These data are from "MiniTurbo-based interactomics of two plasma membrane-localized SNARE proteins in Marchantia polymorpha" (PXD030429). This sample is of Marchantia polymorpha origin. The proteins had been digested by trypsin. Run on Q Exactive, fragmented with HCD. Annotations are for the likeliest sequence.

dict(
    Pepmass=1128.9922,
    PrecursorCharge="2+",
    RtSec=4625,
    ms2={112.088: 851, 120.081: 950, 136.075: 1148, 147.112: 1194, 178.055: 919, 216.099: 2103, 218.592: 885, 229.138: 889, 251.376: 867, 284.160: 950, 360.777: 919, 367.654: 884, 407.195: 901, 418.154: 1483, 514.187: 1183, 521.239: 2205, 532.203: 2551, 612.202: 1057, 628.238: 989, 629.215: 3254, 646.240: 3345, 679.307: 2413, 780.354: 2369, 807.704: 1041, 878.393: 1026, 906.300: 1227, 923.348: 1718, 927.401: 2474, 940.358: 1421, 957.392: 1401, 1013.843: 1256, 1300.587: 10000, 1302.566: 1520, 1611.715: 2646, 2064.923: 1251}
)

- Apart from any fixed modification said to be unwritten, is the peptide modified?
  No modifications to list.

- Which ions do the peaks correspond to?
  147.112 y1
407.195 y3
521.239 y4
679.307 y6
780.354 y7
1300.587 y11
1611.715 y14
216.099 b2
418.154 b4
532.203 b5
646.240 b6
957.392 b9
514.187 b5-H2O
628.238 b6-H2O
629.215 b6-NH3
940.358 b9-NH3
120.081 immonium F

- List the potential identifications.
  NTSDNNPDVPFEFTSANMEK
Probability correct: 0.99

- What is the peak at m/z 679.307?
  The ion y6 accounts for m/z 679.307: the last 6 residues (SANMEK), charge 1+.

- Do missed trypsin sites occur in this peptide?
  Missed cleavages: none.